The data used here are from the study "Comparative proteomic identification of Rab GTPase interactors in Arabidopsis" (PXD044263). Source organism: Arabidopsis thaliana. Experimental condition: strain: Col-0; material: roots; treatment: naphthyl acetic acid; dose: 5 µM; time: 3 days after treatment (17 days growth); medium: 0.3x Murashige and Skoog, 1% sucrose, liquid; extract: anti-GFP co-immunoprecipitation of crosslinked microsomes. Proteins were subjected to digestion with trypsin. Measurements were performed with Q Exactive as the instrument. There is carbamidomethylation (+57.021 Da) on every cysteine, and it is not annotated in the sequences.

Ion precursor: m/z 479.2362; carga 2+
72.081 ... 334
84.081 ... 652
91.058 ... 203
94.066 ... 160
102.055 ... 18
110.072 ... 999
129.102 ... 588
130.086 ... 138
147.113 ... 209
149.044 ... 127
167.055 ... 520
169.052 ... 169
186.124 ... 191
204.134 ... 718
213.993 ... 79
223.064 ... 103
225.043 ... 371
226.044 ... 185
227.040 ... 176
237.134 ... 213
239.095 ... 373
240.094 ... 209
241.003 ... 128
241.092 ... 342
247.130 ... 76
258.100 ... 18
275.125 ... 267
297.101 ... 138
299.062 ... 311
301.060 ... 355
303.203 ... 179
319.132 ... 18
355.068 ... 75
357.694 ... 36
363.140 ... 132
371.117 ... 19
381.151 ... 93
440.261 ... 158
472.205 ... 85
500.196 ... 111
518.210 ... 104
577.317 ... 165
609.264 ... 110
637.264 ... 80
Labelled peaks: 147.113 y1 +K | 204.134 y2 +G | 303.203 y3 +V | 440.261 y4 +H | 577.317 y5 +H | 357.694 y6^2 +H | 381.151 b3 +ENH | 518.210 b4 +H | 129.102 y1-H2O | 130.086 y1-NH3 | 186.124 y2-H2O | 363.140 b3-H2O | 500.196 b4-H2O | 637.264 b5-H2O | 319.132 b5-H2O^2 | 102.055 a1 | 72.081 imm. V | 84.081 imm. K-NH3 | 110.072 imm. H
Likeliest peptide: ENHHHVGK - 99%
Elemental formula: C40H60N16O12
Observed mass: 956.458 Da
Order not fixed by the main ion series: E1-N2